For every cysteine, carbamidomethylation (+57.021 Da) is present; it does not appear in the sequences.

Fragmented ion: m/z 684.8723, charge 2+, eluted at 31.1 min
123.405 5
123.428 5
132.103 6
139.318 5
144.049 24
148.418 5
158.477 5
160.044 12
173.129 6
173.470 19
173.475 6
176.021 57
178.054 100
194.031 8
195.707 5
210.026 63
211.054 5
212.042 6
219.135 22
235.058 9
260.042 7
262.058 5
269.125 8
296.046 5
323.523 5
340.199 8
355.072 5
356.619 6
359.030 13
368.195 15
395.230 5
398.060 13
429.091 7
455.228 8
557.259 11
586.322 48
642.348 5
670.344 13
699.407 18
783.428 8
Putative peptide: AAVEEGILPGGGVSL 90%
Mods: none
Formula: C60H101N15O21
Monoisotopic mass: 1367.7296 Da
Share of listed intensity explained: 28%
Bonds covered: 5 of 14
Precursor neutral mass: 1367.730 Da
Explained peaks: 132.10 = y1, 219.14 = y2, 586.32 = y7, 699.41 = y8, 557.26 = b6, 670.34 = b7, 783.43 = b8, 642.35 = a7, 269.13 = int(PGGG), 368.20 = int(PGGGV), 455.23 = int(PGGGVS)

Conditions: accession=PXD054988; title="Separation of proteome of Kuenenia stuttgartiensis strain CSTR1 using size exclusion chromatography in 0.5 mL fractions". Derived from Candidatus Kuenenia stuttgartensis. The sample: run type: fraction series; strain: CSTR1; material: cell extract; extract: size exclusion fraction F17 (0.5 mL); fraction: F17. Protease for the digest: trypsin. MS2 spectra: HCD, acquired on Orbitrap Fusion.